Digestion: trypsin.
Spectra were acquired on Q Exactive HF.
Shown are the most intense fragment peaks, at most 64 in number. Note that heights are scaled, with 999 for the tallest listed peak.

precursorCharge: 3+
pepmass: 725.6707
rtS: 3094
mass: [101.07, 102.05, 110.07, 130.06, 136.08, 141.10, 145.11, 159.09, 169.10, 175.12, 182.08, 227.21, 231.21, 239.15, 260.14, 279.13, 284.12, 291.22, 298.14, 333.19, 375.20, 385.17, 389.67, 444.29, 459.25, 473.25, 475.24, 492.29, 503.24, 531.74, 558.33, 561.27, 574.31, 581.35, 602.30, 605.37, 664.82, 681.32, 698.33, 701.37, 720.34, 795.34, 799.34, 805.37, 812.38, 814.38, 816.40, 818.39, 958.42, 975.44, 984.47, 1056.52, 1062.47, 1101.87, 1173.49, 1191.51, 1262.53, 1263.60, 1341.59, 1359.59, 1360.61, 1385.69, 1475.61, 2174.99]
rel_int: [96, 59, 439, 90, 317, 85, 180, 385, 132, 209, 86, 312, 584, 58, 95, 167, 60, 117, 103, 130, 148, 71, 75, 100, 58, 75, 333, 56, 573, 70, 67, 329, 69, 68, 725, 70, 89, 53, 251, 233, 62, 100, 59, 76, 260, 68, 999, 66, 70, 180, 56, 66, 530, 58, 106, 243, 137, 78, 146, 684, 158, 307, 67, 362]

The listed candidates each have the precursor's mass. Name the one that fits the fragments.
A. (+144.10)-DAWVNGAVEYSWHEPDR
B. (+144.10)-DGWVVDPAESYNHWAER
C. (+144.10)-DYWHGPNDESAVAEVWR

Selected: B, (+144.10)-DGWVVDPAESYNHWAER. b and y ions that find a matching peak: 2 for A, 16 for B and 3 for C.

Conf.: firm, 99%
Fragment matches: 102.05 imm. E, 110.07 imm. H, 136.08 imm. Y, 141.10 int(PA-CO), 145.11 cleaved tag, 159.09 imm. W, 169.10 int(PA), 175.12 y1, 260.14 b1, 284.12 int(DPA), 298.14 int(PAE), 375.20 y3, 385.17 int(PAES), 475.24 a3, 503.24 b3, 531.74 y8++, 561.27 y4, 574.31 a4, 602.30 b4, 698.33 y5, 701.37 b5, 795.34 y6-NH3, 812.38 y6, 816.40 b6, 958.42 y7-NH3, 975.44 y7, 1062.47 y8, 1173.49 y9-H2O, 1191.51 y9, 1262.53 y10, 1341.59 y11-H2O, 1359.59 y11, 2174.99 p